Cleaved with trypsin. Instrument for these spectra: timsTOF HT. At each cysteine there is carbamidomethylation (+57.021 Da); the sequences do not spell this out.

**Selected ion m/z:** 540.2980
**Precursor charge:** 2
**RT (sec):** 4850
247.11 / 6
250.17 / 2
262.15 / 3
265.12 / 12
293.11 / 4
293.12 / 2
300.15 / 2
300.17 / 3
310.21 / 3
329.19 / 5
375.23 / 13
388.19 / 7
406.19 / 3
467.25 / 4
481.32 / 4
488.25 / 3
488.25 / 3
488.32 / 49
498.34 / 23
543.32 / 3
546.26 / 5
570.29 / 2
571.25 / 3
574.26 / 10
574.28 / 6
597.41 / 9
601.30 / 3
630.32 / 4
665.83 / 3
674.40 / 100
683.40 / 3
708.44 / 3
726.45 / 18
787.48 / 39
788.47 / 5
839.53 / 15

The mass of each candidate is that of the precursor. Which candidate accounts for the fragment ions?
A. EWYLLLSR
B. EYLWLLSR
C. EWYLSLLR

Answer: B (EYLWLLSR).

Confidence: very strong
Peaks accounted for: 674.40 y5, 488.32 y4, 787.48 y6, 375.23 y3, 265.12 a2, 574.26 b4-H2O, 388.19 b3-H2O, 329.19 y5-NH3 2+, 293.11 b2, 300.17 internal LW, 262.15 y2, 406.19 b3